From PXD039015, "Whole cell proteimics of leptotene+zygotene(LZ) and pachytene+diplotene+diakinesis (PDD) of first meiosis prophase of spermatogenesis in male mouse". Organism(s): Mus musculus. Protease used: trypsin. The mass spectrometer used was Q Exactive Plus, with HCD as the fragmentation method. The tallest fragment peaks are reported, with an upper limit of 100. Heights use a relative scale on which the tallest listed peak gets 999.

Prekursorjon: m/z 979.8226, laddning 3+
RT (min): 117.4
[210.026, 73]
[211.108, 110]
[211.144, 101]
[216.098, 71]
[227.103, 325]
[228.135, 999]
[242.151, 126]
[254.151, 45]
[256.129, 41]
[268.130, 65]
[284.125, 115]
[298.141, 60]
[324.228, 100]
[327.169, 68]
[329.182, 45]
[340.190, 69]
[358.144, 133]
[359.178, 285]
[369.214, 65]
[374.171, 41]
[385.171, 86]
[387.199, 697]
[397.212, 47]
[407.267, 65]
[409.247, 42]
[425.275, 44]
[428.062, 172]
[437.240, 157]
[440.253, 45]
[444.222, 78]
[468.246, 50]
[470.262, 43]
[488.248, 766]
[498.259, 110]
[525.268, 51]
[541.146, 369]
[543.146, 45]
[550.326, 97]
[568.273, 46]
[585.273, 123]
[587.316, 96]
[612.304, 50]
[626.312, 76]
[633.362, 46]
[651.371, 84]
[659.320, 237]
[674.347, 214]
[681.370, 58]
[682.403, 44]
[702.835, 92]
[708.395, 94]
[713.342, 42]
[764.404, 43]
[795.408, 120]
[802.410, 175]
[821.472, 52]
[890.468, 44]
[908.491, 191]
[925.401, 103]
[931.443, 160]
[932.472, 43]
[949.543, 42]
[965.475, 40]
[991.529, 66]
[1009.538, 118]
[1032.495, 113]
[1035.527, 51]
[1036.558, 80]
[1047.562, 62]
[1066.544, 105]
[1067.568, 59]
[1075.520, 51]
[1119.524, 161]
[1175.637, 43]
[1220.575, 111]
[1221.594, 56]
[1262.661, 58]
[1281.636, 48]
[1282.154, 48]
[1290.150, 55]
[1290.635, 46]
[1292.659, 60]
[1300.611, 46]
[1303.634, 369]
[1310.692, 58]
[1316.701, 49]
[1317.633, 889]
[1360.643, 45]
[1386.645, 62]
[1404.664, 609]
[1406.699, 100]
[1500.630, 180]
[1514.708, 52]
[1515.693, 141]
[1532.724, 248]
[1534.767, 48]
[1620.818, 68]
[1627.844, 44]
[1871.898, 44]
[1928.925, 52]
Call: VQMPEPLLTGPEIQSPTSTEQSVTPDR
Match confidence: almost certain
Molecular formula: C125H205N33O46S | Calculated mass: 2936.4437 Da | Mass error: +0.8 ppm | Bonds covered: 20 of 26 | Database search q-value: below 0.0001 | From protein: Mediator of DNA damage checkpoint protein 1 (Mdc1, Q5PSV9) | Observed mass: 2936.446 Da | Order not fixed by the main ion series: V1-Q2, P4-E5, P6-L7, P11-E12, P25-R27
Ion assignments:
387.199 y_3
488.248 y_4
587.316 y_5
674.347 y_6
802.410 y_7
931.443 y_8
1032.495 y_9
1119.524 y_10
1220.575 y_11
1317.633 y_12
659.320 y_12 2+
1404.664 y_13
702.835 y_13 2+
1532.724 y_14
1871.898 y_17
1928.925 y_18
1290.150 y_24 2+
228.135 b_2
359.178 b_3
585.273 b_5
795.408 b_7
908.491 b_8
1009.538 b_9
1292.659 b_12
1620.818 b_15
1300.611 y_12-NH3
1386.645 y_13-H2O
1514.708 y_14-H2O
1515.693 y_14-NH3
1281.636 y_24-NH3 2+
211.108 b_2-NH3
991.529 b_9-H2O
211.144 int PL
216.098 int QS
227.103 int PE
242.151 int IQ
256.129 int TGP
284.125 int GPE
324.228 int PLL
329.182 int IQS
340.190 int EPL
358.144 int MPE
369.214 int LTGP
385.171 int TGPE
397.212 int GPEI
425.275 int PLLT
437.240 int PEPL
468.246 int PEIQ
550.326 int PEPLL
651.371 int PEPLLT